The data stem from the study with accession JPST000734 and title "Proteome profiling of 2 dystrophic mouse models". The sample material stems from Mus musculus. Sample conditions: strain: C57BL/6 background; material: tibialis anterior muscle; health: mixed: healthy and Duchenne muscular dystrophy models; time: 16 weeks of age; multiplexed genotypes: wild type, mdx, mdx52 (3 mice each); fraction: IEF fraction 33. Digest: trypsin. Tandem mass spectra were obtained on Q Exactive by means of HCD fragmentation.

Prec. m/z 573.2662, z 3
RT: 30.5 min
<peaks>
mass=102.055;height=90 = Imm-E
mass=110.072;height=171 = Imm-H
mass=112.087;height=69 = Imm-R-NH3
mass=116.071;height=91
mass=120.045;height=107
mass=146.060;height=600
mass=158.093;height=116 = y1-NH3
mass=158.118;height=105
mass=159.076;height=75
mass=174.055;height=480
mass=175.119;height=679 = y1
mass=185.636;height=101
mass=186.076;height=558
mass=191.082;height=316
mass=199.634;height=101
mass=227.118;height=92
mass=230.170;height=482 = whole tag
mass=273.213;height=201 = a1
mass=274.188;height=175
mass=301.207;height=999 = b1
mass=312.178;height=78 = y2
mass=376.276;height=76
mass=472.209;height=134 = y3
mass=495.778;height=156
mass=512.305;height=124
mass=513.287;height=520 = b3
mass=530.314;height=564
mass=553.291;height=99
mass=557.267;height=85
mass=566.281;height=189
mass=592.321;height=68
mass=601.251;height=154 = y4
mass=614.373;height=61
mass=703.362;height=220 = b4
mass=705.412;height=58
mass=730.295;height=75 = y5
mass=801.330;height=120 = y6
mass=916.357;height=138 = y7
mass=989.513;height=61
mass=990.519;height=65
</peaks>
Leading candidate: (+229.16)-APDW(+3.99)VDAEEC(+57.02)HR
Posterior probability: 0.90
Also possible: none found
Calculated mass: 1716.7729 Da
Explained intensity: 49%
Cleavages seen: 10 of 11
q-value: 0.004
Protein: Hepatocyte growth factor-regulated tyrosine kinase substrate (Hgs, Q99LI8)
Species: Mus musculus
Order not fixed by the main ion series: P2-D3